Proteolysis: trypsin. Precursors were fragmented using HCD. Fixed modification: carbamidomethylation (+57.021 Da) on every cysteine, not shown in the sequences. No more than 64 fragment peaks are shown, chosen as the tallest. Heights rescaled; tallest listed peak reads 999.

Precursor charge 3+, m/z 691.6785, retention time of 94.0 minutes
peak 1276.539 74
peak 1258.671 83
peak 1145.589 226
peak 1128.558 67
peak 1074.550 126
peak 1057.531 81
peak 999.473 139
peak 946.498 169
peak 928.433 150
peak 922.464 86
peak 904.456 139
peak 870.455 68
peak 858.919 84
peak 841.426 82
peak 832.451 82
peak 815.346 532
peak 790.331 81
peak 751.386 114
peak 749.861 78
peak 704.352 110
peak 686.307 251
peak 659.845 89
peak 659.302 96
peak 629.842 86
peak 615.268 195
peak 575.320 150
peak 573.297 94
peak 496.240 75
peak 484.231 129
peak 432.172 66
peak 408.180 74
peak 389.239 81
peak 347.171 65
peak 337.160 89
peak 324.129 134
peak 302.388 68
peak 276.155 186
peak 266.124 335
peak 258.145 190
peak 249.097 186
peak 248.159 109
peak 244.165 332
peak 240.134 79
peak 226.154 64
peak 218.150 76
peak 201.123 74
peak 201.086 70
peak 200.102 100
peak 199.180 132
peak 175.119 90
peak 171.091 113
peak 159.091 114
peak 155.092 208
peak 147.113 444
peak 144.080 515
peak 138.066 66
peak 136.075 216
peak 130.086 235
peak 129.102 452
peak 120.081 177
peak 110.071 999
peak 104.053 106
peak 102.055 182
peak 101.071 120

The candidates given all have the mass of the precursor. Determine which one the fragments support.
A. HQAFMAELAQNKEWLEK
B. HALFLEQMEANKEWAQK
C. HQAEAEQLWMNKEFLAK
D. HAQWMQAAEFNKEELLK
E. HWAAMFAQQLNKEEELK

Answer: A

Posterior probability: 0.99
Ions assigned: 147.11 (y1); 276.16 (y2); 389.24 (y3); 575.32 (y4); 704.35 (y5); 832.45 (y6); 946.50 (y7); 1074.55 (y8); 1145.59 (y9); 573.30 (y9^2+); 1258.67 (y10); 629.84 (y10^2+); 904.46 (y15^2+); 266.12 (b2); 337.16 (b3); 484.23 (b4); 615.27 (b5); 686.31 (b6); 815.35 (b7); 408.18 (b7^2+); 928.43 (b8); 999.47 (b9); 749.86 (b13^2+); 129.10 (y1-H2O); 130.09 (y1-NH3); 258.15 (y2-H2O); 1057.53 (y8-NH3); 1128.56 (y9-NH3); 249.10 (b2-NH3); 200.10 (internal-QA); 201.09 (internal-AE); 347.17 (internal-QAF); 101.07 (immonium Q); 102.06 (immonium E); 104.05 (immonium M); 110.07 (immonium H); 120.08 (immonium F); 159.09 (immonium W)